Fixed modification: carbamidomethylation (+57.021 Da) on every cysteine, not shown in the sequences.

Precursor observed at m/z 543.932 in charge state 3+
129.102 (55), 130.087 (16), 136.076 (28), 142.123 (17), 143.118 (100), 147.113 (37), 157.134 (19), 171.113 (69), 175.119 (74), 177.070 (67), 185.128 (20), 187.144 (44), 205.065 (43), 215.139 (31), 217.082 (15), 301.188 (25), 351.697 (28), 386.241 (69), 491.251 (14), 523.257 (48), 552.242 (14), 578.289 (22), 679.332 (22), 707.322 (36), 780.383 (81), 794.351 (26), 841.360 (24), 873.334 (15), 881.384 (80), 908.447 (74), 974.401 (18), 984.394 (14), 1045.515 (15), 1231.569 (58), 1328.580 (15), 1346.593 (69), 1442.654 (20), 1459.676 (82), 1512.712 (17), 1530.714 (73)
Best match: VALDGEHQTTSTQSR
Confidence: very high, 99%
Modified residues: none; Chemical formula: C65H108N22O27; Calculated mass: 1628.7754 Da; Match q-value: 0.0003; Source protein: Uncharacterized protein YBL086C (YBL086C, P38177); Residues: 50-64; Taxon: Saccharomyces cerevisiae; Precursor neutral mass: 1628.774 Da
Ions assigned: {"y1": 175.119, "y4": 491.251, "y5": 578.289, "y6": 679.332, "y7": 780.383, "y8": 908.447, "y9++": 523.257, "y11": 1231.569, "y12": 1346.593, "y13": 1459.676, "y14": 1530.714, "b2": 171.113, "y12-H2O": 1328.580, "y13-NH3": 1442.654, "y14-H2O": 1512.712, "a2": 143.118, "int(AL-CO)": 157.134, "int(AL)": 185.128}

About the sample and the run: Species listed for the study: Chlamydomonas reinhardtii and Saccharomyces cerevisiae. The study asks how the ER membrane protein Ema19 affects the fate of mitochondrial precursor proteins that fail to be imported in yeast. Experimental condition: material: cell lysate; medium: full medium with 2% glucose; extract: GFP-Trap co-immunoprecipitation, on-bead tryptic digest. Digestion was done with trypsin. These spectra were measured on Q Exactive HF. Charge deconvolution was applied to those fragments whose charge was readable.